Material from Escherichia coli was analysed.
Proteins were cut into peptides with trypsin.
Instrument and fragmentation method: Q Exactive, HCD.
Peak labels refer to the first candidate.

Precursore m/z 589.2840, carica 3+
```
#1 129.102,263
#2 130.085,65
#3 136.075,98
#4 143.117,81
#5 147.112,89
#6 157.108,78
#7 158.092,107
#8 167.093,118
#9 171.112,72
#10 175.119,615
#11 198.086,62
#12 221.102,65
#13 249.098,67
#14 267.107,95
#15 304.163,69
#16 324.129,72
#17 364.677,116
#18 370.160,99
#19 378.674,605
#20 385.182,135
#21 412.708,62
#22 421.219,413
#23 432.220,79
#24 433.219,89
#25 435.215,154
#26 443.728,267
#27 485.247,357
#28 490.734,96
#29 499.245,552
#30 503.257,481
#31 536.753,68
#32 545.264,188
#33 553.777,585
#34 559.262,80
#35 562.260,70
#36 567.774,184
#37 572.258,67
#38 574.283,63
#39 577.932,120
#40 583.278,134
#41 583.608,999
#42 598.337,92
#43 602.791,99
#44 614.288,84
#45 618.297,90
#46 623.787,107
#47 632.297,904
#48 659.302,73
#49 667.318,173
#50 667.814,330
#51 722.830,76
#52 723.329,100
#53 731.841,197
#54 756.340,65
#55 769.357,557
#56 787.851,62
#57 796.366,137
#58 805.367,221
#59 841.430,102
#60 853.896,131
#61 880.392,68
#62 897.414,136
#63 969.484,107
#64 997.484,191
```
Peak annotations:
y1 +R	175.119
y2 +E	304.163
y3 +Q	432.220
y4 +A	503.257
y5 +E	632.297
y6 +H	769.357
y6++	385.182
y7 +Q	897.414
y9++ +H[Carbamidomethyl]L	602.791
y10++ +E	667.318
y12++ +FE	805.367
b3 +RFE	433.219
b4 +E	562.260
b5 +H[Carbamidomethyl]	756.340
b5++	378.674
b6++ +L	435.215
b7 +Q	997.484
b7++	499.245
b8++ +H	567.774
b10++ +EA	667.814
b11++ +Q	731.841
b12++ +E	796.366
y1-H2O	157.108
y1-NH3	158.092
y4-H2O	485.247
y5-H2O	614.288
y7-NH3	880.392
b5-NH3++	370.160
b7-NH3++	490.734
b8-NH3++	559.262
b9-NH3++	623.787
b10-NH3++	659.302
b11-NH3++	723.329
b12-NH3++	787.851
a7	969.484
precursor-H2O+++	583.278
precursor-NH3+++	583.608
int HE-H2O	249.098
int HE	267.107
int EH[Carbamidomethyl]	324.129
What it could be:
* RFEEH[Carbamidomethyl]LQHEAQER (fairly confident)
Share of listed intensity explained: 72%; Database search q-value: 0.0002; Source protein: Universal stress protein UP12 (uspG, P39177); Position in protein: 57-69; Species: Escherichia coli